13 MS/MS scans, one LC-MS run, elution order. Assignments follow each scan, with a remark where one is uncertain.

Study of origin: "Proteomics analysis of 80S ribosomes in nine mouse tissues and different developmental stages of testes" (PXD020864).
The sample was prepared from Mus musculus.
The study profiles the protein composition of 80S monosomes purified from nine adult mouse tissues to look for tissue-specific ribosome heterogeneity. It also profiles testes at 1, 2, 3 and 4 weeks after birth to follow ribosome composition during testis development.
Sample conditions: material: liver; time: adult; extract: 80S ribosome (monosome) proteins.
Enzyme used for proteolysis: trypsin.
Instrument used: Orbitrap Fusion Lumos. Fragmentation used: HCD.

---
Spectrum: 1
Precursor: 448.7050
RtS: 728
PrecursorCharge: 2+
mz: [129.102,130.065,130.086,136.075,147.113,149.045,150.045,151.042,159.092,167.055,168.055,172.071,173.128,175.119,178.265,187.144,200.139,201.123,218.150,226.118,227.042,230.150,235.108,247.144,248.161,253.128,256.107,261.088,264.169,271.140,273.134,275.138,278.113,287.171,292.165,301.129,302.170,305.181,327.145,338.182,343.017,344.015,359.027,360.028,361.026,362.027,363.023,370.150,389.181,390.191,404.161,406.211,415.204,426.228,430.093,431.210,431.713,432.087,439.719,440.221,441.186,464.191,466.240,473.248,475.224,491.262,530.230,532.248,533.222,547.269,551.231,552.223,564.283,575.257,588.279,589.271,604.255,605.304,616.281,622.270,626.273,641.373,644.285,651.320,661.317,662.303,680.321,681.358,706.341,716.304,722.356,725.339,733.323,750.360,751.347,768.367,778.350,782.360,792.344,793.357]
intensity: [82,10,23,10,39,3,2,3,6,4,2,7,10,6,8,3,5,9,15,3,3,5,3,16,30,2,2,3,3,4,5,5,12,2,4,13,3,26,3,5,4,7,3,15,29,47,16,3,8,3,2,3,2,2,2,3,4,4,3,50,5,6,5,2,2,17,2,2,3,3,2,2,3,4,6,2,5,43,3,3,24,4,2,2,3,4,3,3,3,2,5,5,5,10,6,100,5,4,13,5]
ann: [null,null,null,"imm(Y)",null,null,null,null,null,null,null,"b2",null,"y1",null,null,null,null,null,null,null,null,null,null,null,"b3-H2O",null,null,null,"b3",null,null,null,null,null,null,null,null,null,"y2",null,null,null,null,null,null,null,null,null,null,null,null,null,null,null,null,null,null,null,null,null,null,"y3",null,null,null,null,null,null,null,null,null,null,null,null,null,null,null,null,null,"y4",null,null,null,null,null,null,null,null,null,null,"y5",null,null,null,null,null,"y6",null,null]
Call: NGVC(cam)QYR [good, 90%]
Calculated monoisotopic mass: 895.3970 Da
Bond coverage: 6 of 6
Protein match: Group XIIB secretory phospholipase A2-like protein (Pla2g12b, Q99P27)
Further peaks fit a co-eluting peptide: KYNWSAK (2+), giving 147.113 -> y1, 218.150 -> y2, 292.165 -> b2, 305.181 -> y3, 406.211 -> b3, 491.262 -> y4, 605.304 -> y5, 750.360 -> b6, 768.367 -> y6

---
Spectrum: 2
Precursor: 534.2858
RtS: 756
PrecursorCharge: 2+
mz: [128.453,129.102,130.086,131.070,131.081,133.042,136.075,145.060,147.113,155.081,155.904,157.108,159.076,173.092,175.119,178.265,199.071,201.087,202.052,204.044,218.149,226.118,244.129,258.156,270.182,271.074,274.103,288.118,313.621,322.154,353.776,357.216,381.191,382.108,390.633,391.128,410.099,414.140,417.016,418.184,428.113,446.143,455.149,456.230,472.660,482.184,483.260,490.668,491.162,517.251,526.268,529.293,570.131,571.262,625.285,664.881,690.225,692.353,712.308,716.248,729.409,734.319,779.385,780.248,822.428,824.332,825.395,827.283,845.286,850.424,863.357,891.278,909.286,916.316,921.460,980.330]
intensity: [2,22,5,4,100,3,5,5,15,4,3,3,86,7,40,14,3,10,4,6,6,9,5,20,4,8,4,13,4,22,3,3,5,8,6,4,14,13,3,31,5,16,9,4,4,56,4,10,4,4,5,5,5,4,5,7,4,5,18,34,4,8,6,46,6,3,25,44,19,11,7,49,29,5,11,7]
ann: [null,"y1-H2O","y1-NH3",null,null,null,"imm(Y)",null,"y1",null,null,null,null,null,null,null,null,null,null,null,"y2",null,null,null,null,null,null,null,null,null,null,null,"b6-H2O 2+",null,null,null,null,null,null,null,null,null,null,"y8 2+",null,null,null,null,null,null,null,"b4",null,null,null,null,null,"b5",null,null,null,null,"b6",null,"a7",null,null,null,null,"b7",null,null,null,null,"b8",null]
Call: RQMIYSAAK [good, 90%]
Calculated monoisotopic mass: 1066.5593 Da
Bond coverage: 6 of 8
Protein match: Protein PRRC1 (Prrc1, Q3UPH1)

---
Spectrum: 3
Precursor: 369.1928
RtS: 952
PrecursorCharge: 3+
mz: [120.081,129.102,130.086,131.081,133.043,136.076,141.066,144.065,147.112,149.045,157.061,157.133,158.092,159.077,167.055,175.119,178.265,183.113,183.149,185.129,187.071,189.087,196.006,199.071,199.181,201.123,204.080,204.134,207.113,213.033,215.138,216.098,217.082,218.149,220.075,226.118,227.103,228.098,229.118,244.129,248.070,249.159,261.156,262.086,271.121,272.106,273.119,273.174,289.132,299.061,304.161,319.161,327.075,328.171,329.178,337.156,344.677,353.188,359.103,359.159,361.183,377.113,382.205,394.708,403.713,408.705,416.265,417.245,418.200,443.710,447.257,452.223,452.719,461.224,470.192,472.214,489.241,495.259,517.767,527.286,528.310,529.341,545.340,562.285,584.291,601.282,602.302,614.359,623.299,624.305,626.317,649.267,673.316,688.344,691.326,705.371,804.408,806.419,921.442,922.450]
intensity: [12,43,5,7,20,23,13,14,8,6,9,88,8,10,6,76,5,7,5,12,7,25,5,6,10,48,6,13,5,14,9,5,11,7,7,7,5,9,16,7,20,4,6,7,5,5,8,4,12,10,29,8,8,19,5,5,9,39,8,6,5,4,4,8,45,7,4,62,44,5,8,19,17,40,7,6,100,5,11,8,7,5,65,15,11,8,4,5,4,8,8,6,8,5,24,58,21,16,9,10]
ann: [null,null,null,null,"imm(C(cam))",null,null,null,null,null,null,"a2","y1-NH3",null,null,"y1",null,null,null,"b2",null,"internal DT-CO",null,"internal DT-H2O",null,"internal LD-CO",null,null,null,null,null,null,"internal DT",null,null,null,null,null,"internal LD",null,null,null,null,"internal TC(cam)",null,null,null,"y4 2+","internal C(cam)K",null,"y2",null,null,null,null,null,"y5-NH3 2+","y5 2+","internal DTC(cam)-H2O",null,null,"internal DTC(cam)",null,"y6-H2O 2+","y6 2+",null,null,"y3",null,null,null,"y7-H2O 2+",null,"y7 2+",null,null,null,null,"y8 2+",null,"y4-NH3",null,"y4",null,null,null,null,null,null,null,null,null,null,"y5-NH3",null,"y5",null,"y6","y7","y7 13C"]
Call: ALDTC(cam)KIER [firm, 99%]
Calculated monoisotopic mass: 1104.5597 Da
Bond coverage: 8 of 8
Protein match: Microsomal triglyceride transfer protein large subunit (Mttp, O08601)

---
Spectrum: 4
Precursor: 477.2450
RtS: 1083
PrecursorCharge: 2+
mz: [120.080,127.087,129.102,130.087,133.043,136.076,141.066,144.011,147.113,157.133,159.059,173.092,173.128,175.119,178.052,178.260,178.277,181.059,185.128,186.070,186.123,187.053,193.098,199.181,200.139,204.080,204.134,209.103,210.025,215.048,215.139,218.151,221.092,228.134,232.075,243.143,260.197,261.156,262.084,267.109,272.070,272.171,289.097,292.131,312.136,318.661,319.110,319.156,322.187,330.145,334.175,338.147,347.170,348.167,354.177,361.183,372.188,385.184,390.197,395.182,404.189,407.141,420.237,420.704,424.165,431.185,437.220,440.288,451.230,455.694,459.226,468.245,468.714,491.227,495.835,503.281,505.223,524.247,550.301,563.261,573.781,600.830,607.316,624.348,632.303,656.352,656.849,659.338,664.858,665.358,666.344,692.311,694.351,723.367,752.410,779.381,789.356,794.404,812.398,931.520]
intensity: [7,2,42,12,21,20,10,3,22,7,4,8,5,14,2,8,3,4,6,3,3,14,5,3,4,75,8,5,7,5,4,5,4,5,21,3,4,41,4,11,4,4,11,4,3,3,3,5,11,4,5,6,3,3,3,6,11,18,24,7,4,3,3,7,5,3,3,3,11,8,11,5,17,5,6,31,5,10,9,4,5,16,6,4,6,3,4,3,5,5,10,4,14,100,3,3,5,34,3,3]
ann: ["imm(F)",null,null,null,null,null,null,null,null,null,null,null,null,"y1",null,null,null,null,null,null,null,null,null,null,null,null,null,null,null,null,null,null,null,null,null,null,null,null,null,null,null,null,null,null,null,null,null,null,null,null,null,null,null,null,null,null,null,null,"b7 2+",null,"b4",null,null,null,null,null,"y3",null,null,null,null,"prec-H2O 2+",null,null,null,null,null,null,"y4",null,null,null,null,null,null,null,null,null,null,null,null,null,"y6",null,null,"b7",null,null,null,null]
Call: KMGSIFDR [tentative, 55%]

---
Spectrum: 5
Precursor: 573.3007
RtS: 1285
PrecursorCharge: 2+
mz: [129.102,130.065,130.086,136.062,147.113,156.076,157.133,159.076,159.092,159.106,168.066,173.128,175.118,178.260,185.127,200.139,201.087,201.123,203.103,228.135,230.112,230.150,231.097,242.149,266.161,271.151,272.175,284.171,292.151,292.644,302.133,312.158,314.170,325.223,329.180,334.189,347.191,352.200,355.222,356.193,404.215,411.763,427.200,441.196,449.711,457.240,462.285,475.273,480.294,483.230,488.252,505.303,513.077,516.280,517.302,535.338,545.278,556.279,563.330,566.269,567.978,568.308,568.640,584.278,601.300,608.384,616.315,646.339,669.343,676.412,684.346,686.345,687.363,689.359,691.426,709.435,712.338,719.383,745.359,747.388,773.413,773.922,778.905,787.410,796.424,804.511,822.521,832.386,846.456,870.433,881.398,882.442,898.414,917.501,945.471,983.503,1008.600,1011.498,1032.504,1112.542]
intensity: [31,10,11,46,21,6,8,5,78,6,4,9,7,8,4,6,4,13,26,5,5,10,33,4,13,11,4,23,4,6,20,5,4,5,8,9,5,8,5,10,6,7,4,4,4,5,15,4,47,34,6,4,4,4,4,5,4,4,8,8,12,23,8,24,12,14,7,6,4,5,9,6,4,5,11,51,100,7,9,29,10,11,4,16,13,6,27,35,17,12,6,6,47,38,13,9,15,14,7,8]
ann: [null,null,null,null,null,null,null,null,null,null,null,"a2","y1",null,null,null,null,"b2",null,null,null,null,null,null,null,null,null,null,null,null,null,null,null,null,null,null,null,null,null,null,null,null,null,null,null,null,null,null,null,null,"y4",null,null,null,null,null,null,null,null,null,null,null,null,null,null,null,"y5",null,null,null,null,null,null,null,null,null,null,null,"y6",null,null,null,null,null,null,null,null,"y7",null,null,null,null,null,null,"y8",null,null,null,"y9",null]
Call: LSISEQNAQR [good, 90%]
Calculated monoisotopic mass: 1144.5836 Da
Bond coverage: 7 of 9
Protein match: Apolipoprotein B-100 (Apob, E9Q414)

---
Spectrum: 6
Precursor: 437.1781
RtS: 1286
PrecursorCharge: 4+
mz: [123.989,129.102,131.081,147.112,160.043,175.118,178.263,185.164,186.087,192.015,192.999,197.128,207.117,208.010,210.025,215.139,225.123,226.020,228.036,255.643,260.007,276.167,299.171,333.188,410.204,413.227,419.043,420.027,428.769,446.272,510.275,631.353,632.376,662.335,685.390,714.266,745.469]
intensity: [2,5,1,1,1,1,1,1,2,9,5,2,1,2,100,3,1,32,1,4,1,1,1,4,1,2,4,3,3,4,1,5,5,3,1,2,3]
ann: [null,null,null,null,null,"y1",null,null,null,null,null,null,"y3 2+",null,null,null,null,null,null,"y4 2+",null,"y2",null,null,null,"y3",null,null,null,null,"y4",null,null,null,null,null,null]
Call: C(cam)EC(cam)QAGFHMDPHTR [good, 90%]
Calculated monoisotopic mass: 1744.6868 Da
Bond coverage: 4 of 13
Protein match: Low-density lipoprotein receptor (Ldlr, P35951)

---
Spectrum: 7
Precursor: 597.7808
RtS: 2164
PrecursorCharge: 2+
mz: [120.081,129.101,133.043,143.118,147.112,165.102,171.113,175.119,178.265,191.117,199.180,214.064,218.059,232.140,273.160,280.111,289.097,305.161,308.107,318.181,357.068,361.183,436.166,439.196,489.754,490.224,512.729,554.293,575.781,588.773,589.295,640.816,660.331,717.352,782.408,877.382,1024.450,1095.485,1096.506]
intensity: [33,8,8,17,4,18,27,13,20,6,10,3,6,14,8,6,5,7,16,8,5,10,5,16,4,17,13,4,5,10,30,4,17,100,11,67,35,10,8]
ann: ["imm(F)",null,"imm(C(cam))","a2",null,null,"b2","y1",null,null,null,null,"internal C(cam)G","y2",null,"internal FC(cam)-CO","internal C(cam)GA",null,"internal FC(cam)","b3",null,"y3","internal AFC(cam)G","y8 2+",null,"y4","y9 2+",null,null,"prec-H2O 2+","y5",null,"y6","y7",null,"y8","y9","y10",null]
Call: VAFC(cam)GAVEEGR [firm, 99%]
Calculated monoisotopic mass: 1193.5499 Da
Bond coverage: 10 of 10
Protein match: Aldehyde dehydrogenase family 16 member A1 (Aldh16a1, Q571I9)

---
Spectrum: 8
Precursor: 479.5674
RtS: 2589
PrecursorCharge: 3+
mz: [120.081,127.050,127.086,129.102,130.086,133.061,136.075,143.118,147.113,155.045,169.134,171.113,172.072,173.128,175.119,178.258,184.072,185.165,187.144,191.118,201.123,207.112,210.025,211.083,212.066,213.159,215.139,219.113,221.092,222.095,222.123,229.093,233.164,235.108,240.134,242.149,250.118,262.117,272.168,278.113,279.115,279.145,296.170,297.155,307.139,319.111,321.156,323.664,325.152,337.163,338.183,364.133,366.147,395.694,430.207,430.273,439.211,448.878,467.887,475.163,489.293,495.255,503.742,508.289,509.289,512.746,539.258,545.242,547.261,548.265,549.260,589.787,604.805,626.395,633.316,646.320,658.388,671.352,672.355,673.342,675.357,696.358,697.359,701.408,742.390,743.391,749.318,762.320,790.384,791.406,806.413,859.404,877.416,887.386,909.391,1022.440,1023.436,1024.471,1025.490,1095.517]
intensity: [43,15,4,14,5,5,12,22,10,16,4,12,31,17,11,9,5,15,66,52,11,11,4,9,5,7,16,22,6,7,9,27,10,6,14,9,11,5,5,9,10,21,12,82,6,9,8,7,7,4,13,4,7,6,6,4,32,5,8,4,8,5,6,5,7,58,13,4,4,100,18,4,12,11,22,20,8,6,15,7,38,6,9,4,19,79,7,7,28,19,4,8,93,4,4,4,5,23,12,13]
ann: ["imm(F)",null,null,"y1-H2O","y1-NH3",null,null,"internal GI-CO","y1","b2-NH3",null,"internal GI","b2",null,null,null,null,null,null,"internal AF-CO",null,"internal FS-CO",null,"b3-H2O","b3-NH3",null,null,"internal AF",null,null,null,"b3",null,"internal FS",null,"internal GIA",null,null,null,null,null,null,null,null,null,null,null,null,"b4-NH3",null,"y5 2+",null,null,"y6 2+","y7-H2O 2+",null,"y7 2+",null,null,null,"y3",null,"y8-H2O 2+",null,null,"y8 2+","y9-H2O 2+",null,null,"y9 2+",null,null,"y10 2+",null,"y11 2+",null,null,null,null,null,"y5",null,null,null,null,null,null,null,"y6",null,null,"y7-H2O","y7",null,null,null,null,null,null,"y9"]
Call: GNGIAFSDGERWK [firm, 99%]
Calculated monoisotopic mass: 1435.6844 Da
Bond coverage: 9 of 12
Protein match: Cytochrome P450 2F2 (Cyp2f2, P33267)

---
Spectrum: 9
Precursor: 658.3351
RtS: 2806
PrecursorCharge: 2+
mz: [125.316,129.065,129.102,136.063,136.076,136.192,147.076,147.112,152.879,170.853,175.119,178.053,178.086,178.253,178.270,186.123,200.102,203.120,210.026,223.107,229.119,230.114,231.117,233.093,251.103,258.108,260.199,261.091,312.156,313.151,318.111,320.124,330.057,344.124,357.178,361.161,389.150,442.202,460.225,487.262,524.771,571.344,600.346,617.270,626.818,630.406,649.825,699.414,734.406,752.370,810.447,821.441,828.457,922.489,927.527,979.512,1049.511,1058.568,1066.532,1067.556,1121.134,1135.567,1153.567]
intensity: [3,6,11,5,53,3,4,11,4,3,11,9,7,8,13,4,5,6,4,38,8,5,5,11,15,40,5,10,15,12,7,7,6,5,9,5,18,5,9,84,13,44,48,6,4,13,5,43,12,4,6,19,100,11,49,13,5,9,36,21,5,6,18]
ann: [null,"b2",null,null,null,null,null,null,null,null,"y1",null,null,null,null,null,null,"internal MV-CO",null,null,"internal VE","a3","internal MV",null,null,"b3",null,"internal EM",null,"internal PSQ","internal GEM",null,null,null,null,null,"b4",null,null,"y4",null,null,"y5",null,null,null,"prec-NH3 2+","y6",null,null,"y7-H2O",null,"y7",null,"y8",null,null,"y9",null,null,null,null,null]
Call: AGEMVEVLPSQR [firm, 99%]
Calculated monoisotopic mass: 1314.6602 Da
Bond coverage: 8 of 11
Protein match: SEC14-like protein 4 (Sec14l4, Q8R0F9)

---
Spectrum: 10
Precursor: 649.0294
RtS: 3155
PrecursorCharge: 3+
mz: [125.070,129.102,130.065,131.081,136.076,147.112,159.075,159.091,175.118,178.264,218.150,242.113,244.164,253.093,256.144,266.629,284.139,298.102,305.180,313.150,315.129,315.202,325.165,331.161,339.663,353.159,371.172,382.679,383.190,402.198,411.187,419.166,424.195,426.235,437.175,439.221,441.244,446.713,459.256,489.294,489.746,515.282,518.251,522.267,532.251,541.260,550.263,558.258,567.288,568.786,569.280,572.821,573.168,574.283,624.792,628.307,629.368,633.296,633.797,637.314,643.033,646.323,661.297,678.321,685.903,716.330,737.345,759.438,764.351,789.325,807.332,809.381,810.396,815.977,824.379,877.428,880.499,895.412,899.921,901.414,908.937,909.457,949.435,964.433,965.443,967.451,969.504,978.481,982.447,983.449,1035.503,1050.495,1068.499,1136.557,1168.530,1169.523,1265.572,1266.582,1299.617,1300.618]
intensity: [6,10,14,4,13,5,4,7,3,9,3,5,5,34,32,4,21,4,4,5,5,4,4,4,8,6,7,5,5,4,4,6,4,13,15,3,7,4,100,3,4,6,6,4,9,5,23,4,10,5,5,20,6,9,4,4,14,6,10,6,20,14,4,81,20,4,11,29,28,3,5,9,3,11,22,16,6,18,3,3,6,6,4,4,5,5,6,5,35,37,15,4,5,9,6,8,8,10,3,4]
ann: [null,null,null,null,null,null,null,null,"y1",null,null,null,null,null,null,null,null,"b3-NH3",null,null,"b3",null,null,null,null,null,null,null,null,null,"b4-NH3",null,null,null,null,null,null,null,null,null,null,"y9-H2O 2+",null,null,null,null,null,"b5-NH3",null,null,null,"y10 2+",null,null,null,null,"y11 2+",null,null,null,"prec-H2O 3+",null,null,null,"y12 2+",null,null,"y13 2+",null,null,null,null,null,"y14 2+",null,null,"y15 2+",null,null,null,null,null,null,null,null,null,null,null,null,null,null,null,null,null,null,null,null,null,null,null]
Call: QGEIFLLPARVPHSPQR [good, 90%]
Calculated monoisotopic mass: 1944.0694 Da
Bond coverage: 7 of 16
Protein match: 3-hydroxyanthranilate 3,4-dioxygenase (Haao, Q78JT3)
Further peaks fit a co-eluting peptide: HDPSLQPWSASYDPGSAK (3+), giving 147.112 -> y1, 218.150 -> y2, 253.093 -> b2, 305.180 -> y3, 437.175 -> b4, 459.256 -> y5, 550.263 -> b5, 574.283 -> y6, 678.321 -> b6, 737.345 -> y7, 824.379 -> y8, 895.412 -> y9, 982.447 -> y10, 1168.530 -> y11, 1265.572 -> y12

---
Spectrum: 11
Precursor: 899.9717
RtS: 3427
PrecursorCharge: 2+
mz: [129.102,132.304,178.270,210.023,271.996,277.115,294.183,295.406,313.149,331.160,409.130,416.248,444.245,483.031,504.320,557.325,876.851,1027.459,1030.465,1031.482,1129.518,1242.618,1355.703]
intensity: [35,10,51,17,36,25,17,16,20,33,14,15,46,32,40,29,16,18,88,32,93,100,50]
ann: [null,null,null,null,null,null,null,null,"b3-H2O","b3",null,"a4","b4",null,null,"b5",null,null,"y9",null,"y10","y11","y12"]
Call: SKDIILVSYC(cam)TLGSSR [good, 90%]
Calculated monoisotopic mass: 1797.9295 Da
Bond coverage: 5 of 15
Protein match: 3-alpha-hydroxysteroid dehydrogenase type 1 (Akr1c14, Q91WT7)

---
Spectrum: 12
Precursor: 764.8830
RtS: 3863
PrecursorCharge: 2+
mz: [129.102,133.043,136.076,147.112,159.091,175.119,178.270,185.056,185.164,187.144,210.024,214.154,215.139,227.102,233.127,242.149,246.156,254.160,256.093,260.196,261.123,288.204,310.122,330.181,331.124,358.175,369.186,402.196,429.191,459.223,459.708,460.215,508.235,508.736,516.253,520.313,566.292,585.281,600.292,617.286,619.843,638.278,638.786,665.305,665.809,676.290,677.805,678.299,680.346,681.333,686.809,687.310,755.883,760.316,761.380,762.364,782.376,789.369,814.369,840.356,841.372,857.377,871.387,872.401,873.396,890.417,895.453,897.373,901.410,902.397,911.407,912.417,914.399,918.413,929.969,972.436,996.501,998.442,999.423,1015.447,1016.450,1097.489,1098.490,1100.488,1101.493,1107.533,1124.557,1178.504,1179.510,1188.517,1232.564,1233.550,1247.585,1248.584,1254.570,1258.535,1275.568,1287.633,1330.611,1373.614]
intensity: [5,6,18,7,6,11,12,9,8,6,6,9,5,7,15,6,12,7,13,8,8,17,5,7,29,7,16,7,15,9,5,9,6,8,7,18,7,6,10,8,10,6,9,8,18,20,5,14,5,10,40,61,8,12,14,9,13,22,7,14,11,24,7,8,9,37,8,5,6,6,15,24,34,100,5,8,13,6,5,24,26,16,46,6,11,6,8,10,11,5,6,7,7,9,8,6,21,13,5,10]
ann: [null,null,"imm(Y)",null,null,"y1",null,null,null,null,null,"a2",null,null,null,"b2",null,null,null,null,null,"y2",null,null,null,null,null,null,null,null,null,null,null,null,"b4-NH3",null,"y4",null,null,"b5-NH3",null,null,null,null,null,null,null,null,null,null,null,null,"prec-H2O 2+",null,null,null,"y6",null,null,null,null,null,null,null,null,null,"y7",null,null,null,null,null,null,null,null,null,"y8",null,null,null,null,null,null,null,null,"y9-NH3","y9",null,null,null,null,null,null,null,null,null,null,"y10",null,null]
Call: QLYQTLTDYDIR [good, 90%]
Calculated monoisotopic mass: 1527.7569 Da
Bond coverage: 8 of 11
Protein match: Casein kinase II subunit alpha (Csnk2a1, Q60737)

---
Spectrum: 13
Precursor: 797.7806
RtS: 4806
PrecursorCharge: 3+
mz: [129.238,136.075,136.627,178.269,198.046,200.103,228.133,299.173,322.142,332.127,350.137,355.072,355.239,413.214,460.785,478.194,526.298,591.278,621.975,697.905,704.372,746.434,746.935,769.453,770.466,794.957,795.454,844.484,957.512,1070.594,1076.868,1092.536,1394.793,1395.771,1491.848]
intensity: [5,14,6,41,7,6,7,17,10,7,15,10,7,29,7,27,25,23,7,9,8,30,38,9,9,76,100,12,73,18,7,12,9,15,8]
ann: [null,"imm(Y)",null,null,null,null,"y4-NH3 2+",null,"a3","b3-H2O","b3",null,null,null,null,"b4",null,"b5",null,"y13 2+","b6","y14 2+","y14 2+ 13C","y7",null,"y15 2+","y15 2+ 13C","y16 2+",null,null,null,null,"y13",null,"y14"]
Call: (ac)-GSYQLLVPPPEALSKPLSVPTR [good, 90%]
Calculated monoisotopic mass: 2390.3209 Da
Bond coverage: 8 of 21
Protein match: Alanine--glyoxylate aminotransferase (Agxt, O35423)